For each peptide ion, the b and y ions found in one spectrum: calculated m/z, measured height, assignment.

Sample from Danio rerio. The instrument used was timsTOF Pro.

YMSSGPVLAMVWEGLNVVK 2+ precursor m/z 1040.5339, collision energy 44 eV
295.111, int 73 b2
459.293, int 62 y4
469.175, int 12 b4
526.197, int 96 b5
572.377, int 47 y5
623.249, int 35 b6
722.318, int 100 b7
758.441, int 18 y7
835.402, int 28 b8
906.439, int 59 b9
944.520, int 76 y8
1037.479, int 12 b10
1043.588, int 62 y9
1136.548, int 88 b11
1174.629, int 12 y10
1245.666, int 59 y11
1322.627, int 12 b12

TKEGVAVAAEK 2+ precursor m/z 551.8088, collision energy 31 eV
230.150, int 22 b2
276.155, int 59 y2
347.193, int 36 y3
359.193, int 15 b3
416.214, int 14 b4
418.230, int 66 y4
515.282, int 32 b5
517.298, int 33 y5
586.320, int 33 b6
588.335, int 43 y6
685.388, int 13 b7
687.404, int 27 y7
744.425, int 100 y8
756.425, int 21 b8
827.462, int 16 b9
873.468, int 48 y9
956.505, int 5 b10
1001.563, int 5 y10

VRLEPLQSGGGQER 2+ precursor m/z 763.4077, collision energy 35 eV
256.177, int 50 b2
498.303, int 92 b4
603.284, int 100 y6
818.375, int 46 y8
980.552, int 38 b9
1028.512, int 38 y10

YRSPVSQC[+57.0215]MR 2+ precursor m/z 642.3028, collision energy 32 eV
306.159, int 49 y2
320.172, int 14 b2
407.204, int 86 b3
466.190, int 34 y3
594.249, int 14 y4
603.325, int 89 b5
681.281, int 47 y5
690.357, int 97 b6
780.349, int 51 y6
818.416, int 15 b7
877.402, int 80 y7
964.434, int 100 y8
978.446, int 12 b8
1109.487, int 24 b9

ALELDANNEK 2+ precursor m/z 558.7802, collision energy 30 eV
185.128, int 47 b2
314.171, int 20 b3
390.198, int 20 y3
427.255, int 57 b4
504.241, int 43 y4
575.278, int 37 y5
613.319, int 22 b6
690.305, int 90 y6
803.389, int 71 y7
932.432, int 100 y8
1045.516, int 34 y9

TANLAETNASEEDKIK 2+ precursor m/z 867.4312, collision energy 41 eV
287.135, int 100 b3
388.292, int 24 y3
400.219, int 24 b4
471.256, int 33 b5
503.319, int 38 y4
600.299, int 38 b6
632.361, int 23 y5
701.346, int 17 b7
761.404, int 14 y6
848.436, int 6 y7
919.473, int 14 y8
1033.516, int 15 y9
1134.564, int 13 y10
1263.606, int 17 y11

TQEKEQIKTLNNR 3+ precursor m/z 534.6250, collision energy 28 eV
230.114, int 5 b2
289.162, int 4 y2
359.156, int 7 b3
372.680, int 7 b6^2
373.219, int 12 y6^2
403.205, int 16 y3
429.222, int 7 b7^2
429.761, int 7 y7^2
487.251, int 4 b4
493.269, int 5 b8^2
493.791, int 6 y8^2
516.289, int 31 y4
543.793, int 2 b9^2
558.312, int 10 y9^2
600.335, int 8 b10^2
616.294, int 10 b5
617.337, int 100 y5
622.359, int 26 y10^2
657.357, int 7 b11^2
686.881, int 56 y11^2
714.378, int 4 b12^2
744.352, int 18 b6
745.432, int 44 y6
750.910, int 11 y12^2
857.436, int 13 b7
858.516, int 19 y7
985.531, int 1 b8
986.574, int 8 y8
1115.617, int 3 y9

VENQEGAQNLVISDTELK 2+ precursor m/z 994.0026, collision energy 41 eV
147.113, int 100 y1
260.197, int 69 y2
343.161, int 62 b3
471.220, int 59 b4
490.287, int 40 y4
600.262, int 28 b5
605.314, int 44 y5
657.284, int 11 b6
692.346, int 41 y6
728.321, int 56 b7
805.430, int 31 y7
856.380, int 36 b8
904.499, int 67 y8
1083.506, int 38 b10
1131.626, int 26 y10